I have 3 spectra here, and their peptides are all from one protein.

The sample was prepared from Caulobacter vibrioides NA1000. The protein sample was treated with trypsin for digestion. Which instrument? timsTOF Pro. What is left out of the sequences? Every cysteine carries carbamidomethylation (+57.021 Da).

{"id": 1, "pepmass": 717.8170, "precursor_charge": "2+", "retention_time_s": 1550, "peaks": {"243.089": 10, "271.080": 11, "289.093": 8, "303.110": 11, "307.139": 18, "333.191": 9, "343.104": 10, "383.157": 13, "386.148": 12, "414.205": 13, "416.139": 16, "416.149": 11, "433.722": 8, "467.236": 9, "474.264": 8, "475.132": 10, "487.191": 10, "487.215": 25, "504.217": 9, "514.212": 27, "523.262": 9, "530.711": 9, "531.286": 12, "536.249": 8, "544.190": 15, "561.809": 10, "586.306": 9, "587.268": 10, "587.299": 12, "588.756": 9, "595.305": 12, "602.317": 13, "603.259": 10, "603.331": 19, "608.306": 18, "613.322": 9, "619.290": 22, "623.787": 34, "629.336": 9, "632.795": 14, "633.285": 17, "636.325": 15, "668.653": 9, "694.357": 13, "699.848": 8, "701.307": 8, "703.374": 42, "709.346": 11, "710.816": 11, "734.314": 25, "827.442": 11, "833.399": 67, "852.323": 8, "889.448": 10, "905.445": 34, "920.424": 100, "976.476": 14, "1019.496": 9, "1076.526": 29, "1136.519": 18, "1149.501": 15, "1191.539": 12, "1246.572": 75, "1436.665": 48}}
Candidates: {"NEDGVSVN[+0.9840]EDDLK": "98%"}
Peaks accounted for: y5 = 619.290, y6 = 734.314, y7 = 833.399, y8 = 920.424, y9 = 1019.496, y10 = 1076.526, y11 = 1191.539, b4 = 416.139, b7 = 701.307, y11-H2O²⁺ = 587.268, internal-N[+0.9840]EDD = 475.132

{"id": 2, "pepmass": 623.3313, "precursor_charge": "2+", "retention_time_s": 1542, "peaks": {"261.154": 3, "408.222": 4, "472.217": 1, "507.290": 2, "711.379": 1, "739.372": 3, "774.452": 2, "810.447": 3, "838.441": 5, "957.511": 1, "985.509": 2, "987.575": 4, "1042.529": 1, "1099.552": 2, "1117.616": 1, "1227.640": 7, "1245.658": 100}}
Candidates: {"EEGRPAVVFGGK": "99%"}
Peaks accounted for: y3 = 261.154, y4 = 408.222, y5 = 507.290, y8 = 774.452, y10 = 987.575, b4 = 472.217, b7 = 739.372, b8 = 838.441, b9 = 985.509, b10 = 1042.529, b11 = 1099.552, a7 = 711.379, a8 = 810.447, a9 = 957.511, p = 1245.658

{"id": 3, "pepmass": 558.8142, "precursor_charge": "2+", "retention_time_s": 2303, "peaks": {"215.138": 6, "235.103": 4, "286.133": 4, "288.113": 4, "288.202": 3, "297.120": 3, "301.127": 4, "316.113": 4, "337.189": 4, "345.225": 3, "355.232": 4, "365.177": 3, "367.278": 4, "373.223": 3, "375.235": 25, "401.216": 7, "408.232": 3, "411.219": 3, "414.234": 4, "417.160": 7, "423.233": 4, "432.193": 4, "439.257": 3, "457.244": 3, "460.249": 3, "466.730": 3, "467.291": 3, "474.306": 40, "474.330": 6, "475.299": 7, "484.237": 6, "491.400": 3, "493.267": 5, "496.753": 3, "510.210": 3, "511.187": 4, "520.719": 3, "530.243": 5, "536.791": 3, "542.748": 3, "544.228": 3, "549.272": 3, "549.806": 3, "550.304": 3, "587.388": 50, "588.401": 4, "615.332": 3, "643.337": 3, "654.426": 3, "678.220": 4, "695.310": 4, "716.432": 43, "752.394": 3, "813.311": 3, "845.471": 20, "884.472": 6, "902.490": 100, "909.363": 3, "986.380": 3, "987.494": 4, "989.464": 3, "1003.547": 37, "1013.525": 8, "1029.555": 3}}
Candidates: {"LTGEEIVSIR": "99%"}
Peaks accounted for: y2 = 288.202, y3 = 375.235, y4 = 474.306, y5 = 587.388, y6 = 716.432, y7 = 845.471, y7²⁺ = 423.233, y8 = 902.490, y9 = 1003.547, b2 = 215.138, b5 = 530.243, b6 = 643.337, y7-H2O²⁺ = 414.234, y8-H2O = 884.472, y9-H2O²⁺ = 493.267, a6 = 615.332, p-H2O²⁺ = 549.806, p-NH3²⁺ = 550.304, internal-GEE = 316.113, internal-TGEE = 417.160

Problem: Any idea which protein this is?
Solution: Aconitate hydratase (acnA, A0A0H3CE29).

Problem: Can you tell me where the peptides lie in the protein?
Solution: NEDGVSVNEDDLK (53-65), EEGRPAVVFGGK (761-772), LTGEEIVSIR (828-837).

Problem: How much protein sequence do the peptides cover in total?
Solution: They cover 35 of 895 residues (4%).